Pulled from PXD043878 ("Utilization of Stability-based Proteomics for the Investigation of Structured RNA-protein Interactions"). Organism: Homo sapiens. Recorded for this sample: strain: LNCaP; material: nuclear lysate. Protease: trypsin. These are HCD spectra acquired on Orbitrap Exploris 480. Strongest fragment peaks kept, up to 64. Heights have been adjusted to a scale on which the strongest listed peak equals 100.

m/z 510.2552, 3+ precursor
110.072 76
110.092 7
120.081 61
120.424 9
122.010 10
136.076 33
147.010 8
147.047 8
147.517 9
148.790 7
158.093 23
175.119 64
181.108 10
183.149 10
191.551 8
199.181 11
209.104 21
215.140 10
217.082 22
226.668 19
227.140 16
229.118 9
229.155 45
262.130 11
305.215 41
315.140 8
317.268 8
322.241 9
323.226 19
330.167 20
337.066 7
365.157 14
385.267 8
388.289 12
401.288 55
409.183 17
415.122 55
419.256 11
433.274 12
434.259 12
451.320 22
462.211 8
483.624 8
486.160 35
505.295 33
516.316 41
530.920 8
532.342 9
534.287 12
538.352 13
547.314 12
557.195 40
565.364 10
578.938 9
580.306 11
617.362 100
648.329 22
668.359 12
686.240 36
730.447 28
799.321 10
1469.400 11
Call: C[Methylthio]QHAAEIITDLLR 0.99
Modifications: methylthio (MMTS) blocking on C1
Precursor error: -6.5 ppm
Intensity explained: 52%
Backbone bonds with an ion: 9 of 12
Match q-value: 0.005
Protein match: Far upstream element-binding protein 1 (FUBP1, Q96AE4)
Residues: 332-344
Precursor neutral mass: 1527.744 Da
Explained peaks: imm(H) = 110.072 | a1 = 122.010 | y1-NH3 = 158.093 | y1 = 175.119 | internal-HA-CO = 181.108 | internal-HA = 209.104 | internal-IT = 215.140 | internal-TD = 217.082 | internal-DL = 229.118 | internal-ITD = 330.167 | y3 = 401.288 | internal-HAAE = 409.183 | b3 = 415.122 | b4 = 486.160 | y4 = 516.316 | b5 = 557.195 | y5 = 617.362 | b6 = 686.240 | y6 = 730.447 | b7 = 799.321